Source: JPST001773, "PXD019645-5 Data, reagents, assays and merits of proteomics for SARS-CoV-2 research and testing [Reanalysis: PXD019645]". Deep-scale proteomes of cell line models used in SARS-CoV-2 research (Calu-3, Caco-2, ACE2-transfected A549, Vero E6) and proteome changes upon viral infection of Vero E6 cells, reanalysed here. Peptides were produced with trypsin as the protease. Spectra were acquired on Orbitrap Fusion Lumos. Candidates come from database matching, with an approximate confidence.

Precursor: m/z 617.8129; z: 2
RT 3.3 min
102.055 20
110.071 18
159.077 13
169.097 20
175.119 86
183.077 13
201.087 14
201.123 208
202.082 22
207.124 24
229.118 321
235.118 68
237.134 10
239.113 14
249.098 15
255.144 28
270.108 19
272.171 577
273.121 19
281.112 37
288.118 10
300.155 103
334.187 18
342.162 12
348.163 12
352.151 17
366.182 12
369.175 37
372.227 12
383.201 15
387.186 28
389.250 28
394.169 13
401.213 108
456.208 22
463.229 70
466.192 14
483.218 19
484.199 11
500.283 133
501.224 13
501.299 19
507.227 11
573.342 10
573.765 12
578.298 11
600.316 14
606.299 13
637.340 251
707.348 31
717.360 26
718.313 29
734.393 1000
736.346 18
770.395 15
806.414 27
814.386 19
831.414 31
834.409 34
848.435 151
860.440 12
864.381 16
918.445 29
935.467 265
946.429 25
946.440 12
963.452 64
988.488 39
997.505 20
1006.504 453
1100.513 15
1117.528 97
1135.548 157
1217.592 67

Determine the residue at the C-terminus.
R, arginine.

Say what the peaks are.
102.055 → imm E
110.071 → imm H
159.077 → int AS
175.119 → y1
183.077 → int EA-18
201.087 → int EA
201.123 → a2
202.082 → int SN
207.124 → int PH-28
229.118 → b2
235.118 → int PH
237.134 → int HV
255.144 → y2-17
270.108 → int EAS-18
272.171 → y2
273.121 → int ASN
288.118 → int EAS
300.155 → b3
334.187 → int PHV
369.175 → b4-18
383.201 → y3-18
387.186 → b4
401.213 → y3
463.229 → int PHVE
483.218 → b5-18
484.199 → b5-17
500.283 → y4
637.340 → y5
717.360 → y6-17
718.313 → b7-17
734.393 → y6
806.414 → a8
831.414 → y7-17
834.409 → b8
848.435 → y7
918.445 → y8-17
935.467 → y8
946.429 → b9-17
963.452 → b9
988.488 → y9-18
1006.504 → y9
1117.528 → y10-18
1135.548 → y10

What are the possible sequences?
VEASNPHVEPR (prob. 0.99)

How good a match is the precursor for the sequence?
The theoretical value, m/z 617.8124, yields a relative error of +0.8 ppm.